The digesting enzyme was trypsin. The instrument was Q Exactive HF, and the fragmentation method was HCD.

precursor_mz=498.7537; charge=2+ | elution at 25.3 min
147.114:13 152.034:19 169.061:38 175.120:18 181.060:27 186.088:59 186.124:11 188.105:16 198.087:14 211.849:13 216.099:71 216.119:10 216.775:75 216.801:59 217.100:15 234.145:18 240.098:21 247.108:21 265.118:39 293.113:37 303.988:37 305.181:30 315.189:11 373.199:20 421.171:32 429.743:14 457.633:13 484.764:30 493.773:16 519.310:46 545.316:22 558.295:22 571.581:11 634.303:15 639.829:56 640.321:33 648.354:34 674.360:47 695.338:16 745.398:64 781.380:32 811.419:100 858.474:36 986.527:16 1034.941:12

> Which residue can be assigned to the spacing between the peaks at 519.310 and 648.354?
Taking the difference yields 129.044, in agreement with glutamate (E), residue mass 129.043.

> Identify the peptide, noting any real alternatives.
GQYETLASK - 0.99

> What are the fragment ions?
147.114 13 y(1)
152.034 19 unknown
169.061 38 b(2)-17
175.120 18 unknown
181.060 27 unknown
186.088 59 b(2)
186.124 11 unknown
188.105 16 unknown
198.087 14 unknown
211.849 13 unknown
216.099 71 unknown
216.119 10 unknown
216.775 75 unknown
216.801 59 unknown
217.100 15 unknown
234.145 18 y(2)
240.098 21 unknown
247.108 21 unknown
265.118 39 unknown
293.113 37 unknown
303.988 37 unknown
305.181 30 y(3)
315.189 11 unknown
373.199 20 unknown
421.171 32 int QYE
429.743 14 unknown
457.633 13 unknown
484.764 30 unknown
493.773 16 unknown
519.310 46 y(5)
545.316 22 unknown
558.295 22 unknown
571.581 11 unknown
634.303 15 unknown
639.829 56 unknown
640.321 33 unknown
648.354 34 y(6)
674.360 47 unknown
695.338 16 unknown
745.398 64 unknown
781.380 32 unknown
811.419 100 y(7)
858.474 36 unknown
986.527 16 unknown
1034.941 12 unknown
Probably co-isolated: SQYEQLAEQNRK/3 at m/z 498.58, with b(2) 216.10, y(4) 545.32, y(5) 674.36, y(6) 745.40, y(7) 858.47